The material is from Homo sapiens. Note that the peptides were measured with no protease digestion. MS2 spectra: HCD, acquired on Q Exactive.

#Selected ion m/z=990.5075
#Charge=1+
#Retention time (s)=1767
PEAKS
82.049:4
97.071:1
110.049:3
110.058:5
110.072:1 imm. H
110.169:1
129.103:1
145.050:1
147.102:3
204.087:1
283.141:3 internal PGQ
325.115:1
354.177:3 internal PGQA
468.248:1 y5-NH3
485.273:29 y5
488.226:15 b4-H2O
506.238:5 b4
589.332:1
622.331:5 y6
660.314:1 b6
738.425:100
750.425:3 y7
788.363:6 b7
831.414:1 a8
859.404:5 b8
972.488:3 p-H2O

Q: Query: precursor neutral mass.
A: 989.500 Da; that is (m/z − 1.00728) times 1.

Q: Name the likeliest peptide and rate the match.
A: (pyro)-QEKHPGQAL (strong, 90%)

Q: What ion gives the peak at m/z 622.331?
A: m/z 622.331 is labelled y6, which refers to the last 6 residues (HPGQAL), charge 1+.

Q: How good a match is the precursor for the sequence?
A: Taking 990.5003 as the calculated m/z, the error equals +7.2 ppm.

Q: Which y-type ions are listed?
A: y5, y6 and y7.

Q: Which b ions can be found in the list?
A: b4, b6, b7 and b8.